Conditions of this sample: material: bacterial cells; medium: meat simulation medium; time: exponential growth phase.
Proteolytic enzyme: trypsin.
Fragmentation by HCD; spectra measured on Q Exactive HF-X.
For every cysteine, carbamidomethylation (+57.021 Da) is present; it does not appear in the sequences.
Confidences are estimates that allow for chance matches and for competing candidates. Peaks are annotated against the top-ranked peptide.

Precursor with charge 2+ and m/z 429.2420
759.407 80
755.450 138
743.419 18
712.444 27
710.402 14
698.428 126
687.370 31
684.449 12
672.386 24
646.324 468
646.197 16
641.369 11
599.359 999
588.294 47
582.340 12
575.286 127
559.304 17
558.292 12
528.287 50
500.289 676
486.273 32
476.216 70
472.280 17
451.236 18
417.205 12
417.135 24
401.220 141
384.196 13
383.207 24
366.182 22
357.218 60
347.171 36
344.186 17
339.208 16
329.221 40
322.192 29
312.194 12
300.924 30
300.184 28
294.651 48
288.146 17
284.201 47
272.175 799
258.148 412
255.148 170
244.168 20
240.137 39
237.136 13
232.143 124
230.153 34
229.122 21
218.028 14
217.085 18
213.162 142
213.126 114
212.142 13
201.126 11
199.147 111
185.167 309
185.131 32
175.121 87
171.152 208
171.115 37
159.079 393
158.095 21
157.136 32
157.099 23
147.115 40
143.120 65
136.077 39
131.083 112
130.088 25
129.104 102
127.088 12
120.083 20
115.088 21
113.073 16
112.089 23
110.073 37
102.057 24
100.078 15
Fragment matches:
175.12,y1 +R
322.19,y2 +F
451.24,y3 +E
588.29,y4 +H
294.65,y4(2+)
687.37,y5 +V
344.19,y5(2+)
171.12,b2 +GI
158.10,y1-17
143.12,a2
102.06,immonium E
110.07,immonium H
112.09,immonium R-17
120.08,immonium F
Possible sequences:
#1 GIVHEFR, probability 90%
Mods: none | Mass error: +16.2 ppm | Backbone bonds with an ion: 5 of 6 | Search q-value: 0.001
Likely interfering peptide: TGVVVEPR/2 at m/z 428.75, with b2 159.08, b3 258.15, y2 272.18, b4 357.22, y3 401.22, y4 500.29, y5 599.36, y6 698.43, y7 755.45